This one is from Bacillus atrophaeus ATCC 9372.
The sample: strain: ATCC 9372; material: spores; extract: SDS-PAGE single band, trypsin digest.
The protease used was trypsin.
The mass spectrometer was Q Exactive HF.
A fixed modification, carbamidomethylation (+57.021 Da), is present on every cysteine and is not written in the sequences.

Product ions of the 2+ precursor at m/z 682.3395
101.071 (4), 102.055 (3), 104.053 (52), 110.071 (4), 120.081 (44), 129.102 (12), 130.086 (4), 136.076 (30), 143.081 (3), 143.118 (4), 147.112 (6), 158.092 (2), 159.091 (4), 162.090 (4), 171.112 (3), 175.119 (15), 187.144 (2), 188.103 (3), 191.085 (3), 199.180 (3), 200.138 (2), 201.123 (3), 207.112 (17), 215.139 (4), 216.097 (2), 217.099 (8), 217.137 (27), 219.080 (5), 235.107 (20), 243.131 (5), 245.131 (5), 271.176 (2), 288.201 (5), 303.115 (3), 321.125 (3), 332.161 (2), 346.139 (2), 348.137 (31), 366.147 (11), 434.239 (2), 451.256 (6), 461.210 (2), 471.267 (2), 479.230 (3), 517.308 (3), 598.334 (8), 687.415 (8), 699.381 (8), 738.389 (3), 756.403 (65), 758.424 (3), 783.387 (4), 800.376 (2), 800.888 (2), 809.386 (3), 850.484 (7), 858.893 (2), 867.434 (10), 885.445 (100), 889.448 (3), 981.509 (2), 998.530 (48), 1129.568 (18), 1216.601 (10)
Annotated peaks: 175.119 is y1, 288.201 is y2, 598.334 is y4, 699.381 is y5, 756.403 is y6, 885.445 is y7, 998.530 is y8, 1129.568 is y9, 1216.601 is y10, 235.107 is b2, 366.147 is b3, 479.230 is b4, 158.092 is y1-NH3, 271.176 is y2-NH3, 434.239 is y3-NH3, 738.389 is y6-H2O, 867.434 is y7-H2O, 981.509 is y8-NH3, 217.099 is b2-H2O, 348.137 is b3-H2O, 207.112 is a2, 191.085 is internal SM-CO, 215.139 is internal IE-CO, 217.137 is internal MI-CO, 219.080 is internal SM, 243.131 is internal IE, 245.131 is internal MI, 332.161 is internal SMI, 102.055 is E immonium, 104.053 is M immonium, 120.081 is F immonium, 136.076 is Y immonium
Possible identities:
#1 FSMIEGTFYLR (99%)
PTMs: none | Molecular formula: C64H94N14O17S | Precursor mass error: +0.2 ppm | Residues whose order the peaks leave open: F8-Y9